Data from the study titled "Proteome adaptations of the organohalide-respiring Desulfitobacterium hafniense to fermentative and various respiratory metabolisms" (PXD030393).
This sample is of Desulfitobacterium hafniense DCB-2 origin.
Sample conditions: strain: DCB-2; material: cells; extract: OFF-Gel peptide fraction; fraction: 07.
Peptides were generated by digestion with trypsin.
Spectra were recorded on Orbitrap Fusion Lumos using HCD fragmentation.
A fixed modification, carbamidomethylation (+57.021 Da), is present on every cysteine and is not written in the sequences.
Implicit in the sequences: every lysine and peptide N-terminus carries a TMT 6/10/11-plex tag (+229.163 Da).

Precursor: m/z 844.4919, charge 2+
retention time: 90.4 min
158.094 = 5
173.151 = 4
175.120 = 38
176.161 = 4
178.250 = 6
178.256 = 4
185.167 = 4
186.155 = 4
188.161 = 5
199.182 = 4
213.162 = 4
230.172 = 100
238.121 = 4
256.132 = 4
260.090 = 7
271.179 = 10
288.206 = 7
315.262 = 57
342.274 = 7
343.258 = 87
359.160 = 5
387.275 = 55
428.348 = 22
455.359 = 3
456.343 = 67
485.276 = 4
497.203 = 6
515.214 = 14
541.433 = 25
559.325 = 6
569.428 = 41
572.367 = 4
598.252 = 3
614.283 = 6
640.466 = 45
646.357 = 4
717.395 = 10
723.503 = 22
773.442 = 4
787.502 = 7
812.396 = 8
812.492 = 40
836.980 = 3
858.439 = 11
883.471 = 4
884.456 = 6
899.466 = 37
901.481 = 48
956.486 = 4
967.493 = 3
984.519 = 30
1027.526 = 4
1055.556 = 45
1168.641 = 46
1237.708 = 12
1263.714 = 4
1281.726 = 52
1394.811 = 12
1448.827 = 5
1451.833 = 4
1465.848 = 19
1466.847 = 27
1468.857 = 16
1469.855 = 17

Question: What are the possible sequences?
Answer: IIIAM[+15.9949]PSASGDVIR (confidence 0.99)

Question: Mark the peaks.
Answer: 230.172 = cleaved tag; 343.258 = b1; 456.343 = b2; 315.262 = a1; 387.275 = y3; 1281.726 = y13-CH4SO; 901.481 = y9; 1168.641 = y12-CH4SO; 1055.556 = y11-CH4SO; 640.466 = b4; 569.428 = b3; 812.492 = precursor-CH4SO++; 175.120 = y1; 984.519 = y10-CH4SO; 541.433 = a3; 723.503 = b5-CH4SO; 428.348 = a2; 515.214 = internal PSASGD; 1237.708 = b11-CH4SO; 717.395 = y7; 271.179 = y2-NH3; 787.502 = b5; 288.206 = y2; 260.090 = internal SGD; 559.325 = y5; 884.456 = y9-NH3; 359.160 = internal SGDV; 158.094 = y1-NH3; 238.121 = internal PSA-H2O; 883.471 = y9-H2O; 646.357 = y6; 185.167 = internal VI-CO; 256.132 = internal PSA; 213.162 = internal VI; 485.276 = y4-NH3

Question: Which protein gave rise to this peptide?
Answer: Polysaccharide biosynthesis protein CapD (Dhaf_4505, B8FWK8), residues 202 to 215.

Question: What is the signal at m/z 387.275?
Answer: That peak, m/z 387.275, is y3: the last 3 residues (VIR), charge 1+.

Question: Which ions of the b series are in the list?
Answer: b1, b2, b3, b4 and b5.